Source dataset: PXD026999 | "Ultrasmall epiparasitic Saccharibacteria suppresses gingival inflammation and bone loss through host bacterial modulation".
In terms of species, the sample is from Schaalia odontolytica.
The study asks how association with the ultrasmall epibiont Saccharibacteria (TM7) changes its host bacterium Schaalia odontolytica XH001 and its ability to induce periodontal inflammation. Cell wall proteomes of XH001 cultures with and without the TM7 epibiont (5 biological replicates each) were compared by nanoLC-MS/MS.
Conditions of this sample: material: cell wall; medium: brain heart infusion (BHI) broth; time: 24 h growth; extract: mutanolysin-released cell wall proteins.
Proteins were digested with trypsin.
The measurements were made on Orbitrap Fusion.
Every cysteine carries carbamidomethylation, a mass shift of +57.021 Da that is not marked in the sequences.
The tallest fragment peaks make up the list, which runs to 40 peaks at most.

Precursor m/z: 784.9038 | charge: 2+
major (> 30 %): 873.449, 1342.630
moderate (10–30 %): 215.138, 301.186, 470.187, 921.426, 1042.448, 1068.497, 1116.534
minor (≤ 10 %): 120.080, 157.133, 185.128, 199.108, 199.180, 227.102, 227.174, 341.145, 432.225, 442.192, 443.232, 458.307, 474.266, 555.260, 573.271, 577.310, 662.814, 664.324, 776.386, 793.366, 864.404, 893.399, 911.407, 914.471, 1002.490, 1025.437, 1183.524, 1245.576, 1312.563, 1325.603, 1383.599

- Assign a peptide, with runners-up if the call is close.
  IIPENEPGSSIMPGK
Assignment confidence: confident, 99%

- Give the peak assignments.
  1342.630 -> y13 | 873.449 -> y9 | 1116.534 -> y11 | 470.187 -> int PENE | 301.186 -> y3 | 199.180 -> a2 | 1245.576 -> y12 | 227.102 -> int PE | 432.225 -> y4 | 1325.603 -> y13-NH3 | 341.145 -> int PEN | 573.271 -> int PGSSIM | 1002.490 -> y10 | 199.108 -> int PE-CO | 662.814 -> y13-H2O++ | 227.174 -> b2